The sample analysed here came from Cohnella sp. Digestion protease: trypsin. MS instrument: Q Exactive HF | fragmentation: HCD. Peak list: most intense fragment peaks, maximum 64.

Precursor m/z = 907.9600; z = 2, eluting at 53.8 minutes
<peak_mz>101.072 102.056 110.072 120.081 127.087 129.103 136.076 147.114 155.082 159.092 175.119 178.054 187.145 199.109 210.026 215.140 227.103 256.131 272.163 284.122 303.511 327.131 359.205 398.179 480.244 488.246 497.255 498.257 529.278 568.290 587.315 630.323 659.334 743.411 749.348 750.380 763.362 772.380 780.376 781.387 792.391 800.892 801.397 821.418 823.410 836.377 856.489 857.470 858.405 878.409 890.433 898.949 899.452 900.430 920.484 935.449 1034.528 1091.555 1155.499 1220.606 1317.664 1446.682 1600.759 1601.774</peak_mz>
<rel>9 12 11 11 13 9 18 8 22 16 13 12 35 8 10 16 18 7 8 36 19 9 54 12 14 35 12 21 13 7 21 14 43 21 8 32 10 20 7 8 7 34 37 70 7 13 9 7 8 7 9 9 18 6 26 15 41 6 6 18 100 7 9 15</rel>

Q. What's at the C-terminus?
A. R = arginine.

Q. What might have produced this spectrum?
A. TIGPEPWNVAYVEPSR (99%)

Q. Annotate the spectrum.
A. 1317.664 [y11], 821.418 [y7], 359.205 [y3], 659.334 [y11²⁺], 1034.528 [y9], 801.397 [y14²⁺ iso1], 284.122 [int. GPE], 488.246 [y4], 187.145 [a2], 800.892 [y14²⁺], 750.380 [y6], 920.484 [y8], 155.082 [int. GP], 587.315 [y5], 498.257 [b5], 772.380 [y13²⁺], 136.076 [imm(Y)], 1220.606 [y10], 899.452 [precursor-NH3²⁺], 227.103 [int. PE], 215.140 [b2], 159.092 [imm(W)], 480.244 [b5-H2O], 127.087 [int. GP-CO], 175.119 [y1], 102.056 [imm(E)], 497.255 [int. PWNV], 898.949 [precursor-H2O²⁺], 272.163 [b3], 199.109 [int. PE-CO], 781.387 [b7], 878.409 [b8-NH3], 568.290 [int. PWNVA]

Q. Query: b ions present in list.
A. b2, b3, b5 and b7.

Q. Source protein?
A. Glycine--tRNA ligase alpha subunit (glyQ, A0ABT6TIE6, Cohnella hashimotonis), residues 42 to 57.

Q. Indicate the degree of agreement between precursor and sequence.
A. Taking 907.9572 as the calculated m/z, the error equals +3.1 ppm.

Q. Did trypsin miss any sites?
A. There are none.